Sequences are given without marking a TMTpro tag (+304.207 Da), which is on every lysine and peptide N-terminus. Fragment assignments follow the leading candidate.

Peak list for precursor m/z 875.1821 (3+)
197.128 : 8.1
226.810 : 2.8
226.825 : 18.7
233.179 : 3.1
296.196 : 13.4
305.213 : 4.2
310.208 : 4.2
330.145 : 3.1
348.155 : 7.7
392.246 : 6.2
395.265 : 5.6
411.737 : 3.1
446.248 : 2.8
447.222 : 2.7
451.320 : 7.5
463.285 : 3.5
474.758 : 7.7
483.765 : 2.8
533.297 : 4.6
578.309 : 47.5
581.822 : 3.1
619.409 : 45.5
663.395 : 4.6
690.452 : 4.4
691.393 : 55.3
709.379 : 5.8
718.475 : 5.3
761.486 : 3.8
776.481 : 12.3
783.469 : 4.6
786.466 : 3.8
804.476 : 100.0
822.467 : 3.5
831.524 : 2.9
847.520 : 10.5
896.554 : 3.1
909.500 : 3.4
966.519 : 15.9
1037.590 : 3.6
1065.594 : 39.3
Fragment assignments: 296.196 is internal VPV | 305.213 is intact tag | 310.208 is y(3)(2+) | 330.145 is internal PSY-H2O | 348.155 is internal PSY | 395.265 is internal VPVV | 447.222 is internal VPSY | 451.320 is y(1) | 619.409 is y(3) | 709.379 is b(3) | 718.475 is y(4) | 822.467 is b(4) | 909.500 is b(5) | 966.519 is b(6) | 1037.590 is a(7) | 1065.594 is b(7)
Peptide call: FQELSGVPVVVVPSYVPAK - strong
Modified residues: only the fixed ones; Molecular formula: C112[13C]14H201N23[15N]4O32; Theoretical neutral mass: 2622.5282 Da; Share of listed intensity explained: 35%; Protein match: ABC-type metal ion transport system, periplasmic component (Bd3371, Q6MI09); Residues the ladder does not order: F1-E3, P8-Y15, P17-A18

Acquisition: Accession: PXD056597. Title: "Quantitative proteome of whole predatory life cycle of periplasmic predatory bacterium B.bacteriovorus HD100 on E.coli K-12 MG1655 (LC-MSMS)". The sample was sourced from Bdellovibrio bacteriovorus HD100. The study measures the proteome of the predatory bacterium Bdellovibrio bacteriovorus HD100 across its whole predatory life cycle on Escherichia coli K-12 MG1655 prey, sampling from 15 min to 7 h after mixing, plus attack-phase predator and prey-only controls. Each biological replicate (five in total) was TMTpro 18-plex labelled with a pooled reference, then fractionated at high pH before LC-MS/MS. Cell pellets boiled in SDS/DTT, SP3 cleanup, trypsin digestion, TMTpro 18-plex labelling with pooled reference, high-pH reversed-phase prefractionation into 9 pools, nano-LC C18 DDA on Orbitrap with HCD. enzyme=trypsin. The instrument in this experiment was Orbitrap Fusion Lumos.